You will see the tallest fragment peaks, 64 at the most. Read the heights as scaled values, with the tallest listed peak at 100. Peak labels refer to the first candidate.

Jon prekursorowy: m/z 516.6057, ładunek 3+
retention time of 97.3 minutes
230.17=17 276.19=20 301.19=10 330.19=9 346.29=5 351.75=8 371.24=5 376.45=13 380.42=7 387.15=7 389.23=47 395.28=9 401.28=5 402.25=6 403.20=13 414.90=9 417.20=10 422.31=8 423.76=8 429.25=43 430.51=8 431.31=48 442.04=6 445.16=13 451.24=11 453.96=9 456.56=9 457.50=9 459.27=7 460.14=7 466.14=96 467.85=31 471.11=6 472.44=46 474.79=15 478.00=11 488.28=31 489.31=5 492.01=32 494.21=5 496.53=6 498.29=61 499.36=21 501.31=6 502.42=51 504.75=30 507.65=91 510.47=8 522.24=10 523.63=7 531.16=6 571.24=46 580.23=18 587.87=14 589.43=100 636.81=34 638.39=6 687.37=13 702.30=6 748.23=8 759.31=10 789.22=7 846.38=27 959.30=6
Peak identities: 276.19 y2 | 301.19 b1 | 380.42 y7(2+) | 389.23 y3 | 414.90 b6-18(2+) or y8-18(2+) | 431.31 b7-98(2+) | 474.79 b8-98(2+) | 502.42 y4 | 580.23 b9(2+) | 587.87 b10-98(2+) | 589.43 y5 | 636.81 b10(2+) | 638.39 b11-98(2+) | 687.37 b11(2+) | 702.30 b4 | 789.22 b5 | 846.38 b6
Peptide: [TMT6plex]-AS[Phospho]SFSGISILTR
Probability correct: 45%
Could also be: [TMT6plex]-ASS[Phospho]FSGISILTR - 40%; [TMT6plex]-ASSFS[Phospho]GISILTR - 15%
Positional isomers that this scan does not fully resolve.
Protein match: R3H domain-containing protein 2 (R3HDM2, Q9Y2K5)
Location: 347-358
Precursor neutral mass: 1546.795 Da

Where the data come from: Taxon: Homo sapiens. Enzyme: trypsin. The measurements used Orbitrap Fusion Lumos as the mass spectrometer and CID for fragmentation. The fragment scans are low resolution (about ±0.5 m/z).